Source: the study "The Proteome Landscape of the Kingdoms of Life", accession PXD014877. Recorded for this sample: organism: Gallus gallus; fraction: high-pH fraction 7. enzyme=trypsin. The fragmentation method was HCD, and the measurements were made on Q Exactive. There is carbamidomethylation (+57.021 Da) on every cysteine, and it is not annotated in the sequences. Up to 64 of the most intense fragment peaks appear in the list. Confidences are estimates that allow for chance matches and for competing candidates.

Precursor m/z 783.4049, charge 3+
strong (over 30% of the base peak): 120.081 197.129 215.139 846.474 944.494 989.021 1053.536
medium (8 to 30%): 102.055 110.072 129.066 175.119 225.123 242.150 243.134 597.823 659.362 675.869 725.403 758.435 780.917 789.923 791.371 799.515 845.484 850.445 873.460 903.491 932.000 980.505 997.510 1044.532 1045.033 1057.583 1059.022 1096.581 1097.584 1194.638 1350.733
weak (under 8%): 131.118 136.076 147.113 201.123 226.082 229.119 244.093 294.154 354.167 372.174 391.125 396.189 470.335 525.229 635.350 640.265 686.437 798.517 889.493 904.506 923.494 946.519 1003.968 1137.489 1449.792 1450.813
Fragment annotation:
175.12,y1 +R
659.36,y5
758.44,y6 +V
873.46,y7 +D
944.49,y8 +A
1057.58,y9 +I
1194.64,y10 +H
597.82,y10^2
1350.73,y12 +GV
675.87,y12^2
1449.79,y13 +V
725.40,y13^2
789.92,y14^2 +E
846.47,y15^2 +L
903.49,y16^2 +N
932.00,y17^2 +G
989.02,y18^2 +N
1053.54,y19^2 +E
243.13,b2 +EI
372.17,b3 +E
780.92,y14-H2O^2
923.49,y17-NH3^2
980.51,y18-NH3^2
1044.53,y19-H2O^2
1045.03,y19-NH3^2
225.12,b2-H2O
354.17,b3-H2O
525.23,b5-H2O
640.27,b6-NH3
102.06,a1
215.14,a2
201.12,EV-CO internal
226.08,EN-H2O internal
229.12,EV internal
244.09,EN internal
294.15,GVH internal
110.07,imm(H)
120.08,imm(F)
Peptide: EIENGNLEVGVHIADVSHFIR (85%); else ELENGNLEVGVHIADVSHFIR (10%)
Molecular formula: C103H162N30O33
Monoisotopic mass: 2347.1921 Da
Explained intensity: 75%
Measured neutral mass: 2347.193 Da
Order not shown by the fragments: E1-I2, G10-V11, S17-I20